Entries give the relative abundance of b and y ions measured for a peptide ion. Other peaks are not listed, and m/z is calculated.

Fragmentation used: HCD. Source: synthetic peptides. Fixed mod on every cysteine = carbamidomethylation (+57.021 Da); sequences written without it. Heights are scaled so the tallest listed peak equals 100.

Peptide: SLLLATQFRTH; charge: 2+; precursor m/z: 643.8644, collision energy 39
156.077	14	y1
201.123	100	b2
257.124	9	y2
314.207	39	b3
344.680	1	y5²⁺
395.204	4	y6²⁺
413.226	7	y3
427.292	3	b4
430.722	3	y7²⁺
487.264	2	y8²⁺
498.329	1	b5
543.806	1	y9²⁺
560.294	14	y4
688.353	13	y5
789.400	30	y6
860.437	49	y7
973.521	28	y8
1030.604	1	b9
1086.605	10	y9

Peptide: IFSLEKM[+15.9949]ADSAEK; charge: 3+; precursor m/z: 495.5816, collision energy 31
147.113	19	y1
261.160	19	b2
276.155	6	y2
347.193	1	y3
348.192	5	b3
434.225	22	y4
448.213	16	y8²⁺
512.734	12	y9²⁺
549.251	4	y5
569.276	12	y10²⁺
569.776	7	b10²⁺
605.295	1	b11²⁺
612.792	100	y11²⁺
620.289	16	y6
686.327	60	y12²⁺
718.413	1	b6
767.324	18	y7
895.419	9	y8
1024.462	9	y9

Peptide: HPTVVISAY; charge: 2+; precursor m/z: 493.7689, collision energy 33
182.081	100	y1
235.119	48	b2
253.118	22	y2
267.655	2	b5²⁺
324.197	1	b6²⁺
336.167	3	b3
340.150	2	y3
367.713	3	b7²⁺
435.235	20	b4
453.234	1	y4
534.303	52	b5
647.388	17	b6
734.420	12	b7
752.419	1	y7
805.457	7	b8

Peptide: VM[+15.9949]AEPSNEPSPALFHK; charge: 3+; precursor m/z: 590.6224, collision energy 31
147.113	20	y1
247.111	31	b2
284.172	18	y2
318.148	17	b3
356.711	28	y6²⁺
431.240	15	y3
447.191	54	b4
448.753	37	y8²⁺
544.324	4	y4
615.361	5	y5
631.276	5	b6
662.338	42	y12²⁺
712.414	59	y6
745.319	23	b7
762.378	11	y14²⁺
799.446	20	y7
874.361	20	b8
896.499	100	y8
1139.584	5	y10

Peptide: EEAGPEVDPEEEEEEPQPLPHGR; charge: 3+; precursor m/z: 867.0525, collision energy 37
175.119	8	y1
232.140	18	y2
233.630	7	y4²⁺
259.092	44	b2
290.172	1	y5²⁺
330.130	3	b3
338.698	3	y6²⁺
369.199	9	y3
387.151	1	b4
451.254	6	y8²⁺
466.252	100	y4
484.204	1	b5
579.336	6	y5
613.246	2	b6
676.389	80	y6
712.315	2	b7
773.860	1	y13²⁺
804.448	4	y7
827.342	2	b8
838.382	1	y14²⁺
886.908	5	y15²⁺
901.500	62	y8
924.395	1	b9
944.421	1	y16²⁺
993.956	1	y17²⁺
1030.543	8	y9
1053.437	1	b10
1107.003	1	y19²⁺
1135.514	1	y20²⁺
1159.585	7	y10
1182.480	1	b11
1288.628	5	y11
1311.522	1	b12
1417.671	4	y12
1440.565	1	b13
1546.713	3	y13
1675.756	1	y14
1772.809	5	y15
1887.836	1	y16

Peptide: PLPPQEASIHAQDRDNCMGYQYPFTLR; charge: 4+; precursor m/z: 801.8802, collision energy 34
175.119	32	y1
211.144	44	b2
317.190	28	y5²⁺
389.251	9	y3
536.319	13	y4
633.372	100	y5
796.435	44	y6
910.914	8	y14²⁺
924.494	21	y7
966.441	22	y24³⁺
998.792	31	y25³⁺
1032.457	7	y16²⁺
1067.975	15	y17²⁺
1136.505	11	y18²⁺
1144.579	14	y9
1272.081	7	y21²⁺
1336.603	8	y22²⁺

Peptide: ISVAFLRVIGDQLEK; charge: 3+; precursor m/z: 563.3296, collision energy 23
147.113	2	y1
201.123	31	b2
276.155	1	y2
300.192	4	b3
371.229	4	b4
394.245	2	b7²⁺
443.779	3	b8²⁺
500.321	1	b9²⁺
517.298	3	y4
518.297	2	b5
528.832	1	b10²⁺
529.304	3	y9²⁺
585.846	9	y10²⁺
586.345	6	b11²⁺
632.325	2	y5
659.380	31	y11²⁺
689.346	9	y6
694.898	64	y12²⁺
744.433	100	y13²⁺
787.949	88	y14²⁺
802.430	2	y7
886.551	3	b8
901.499	2	y8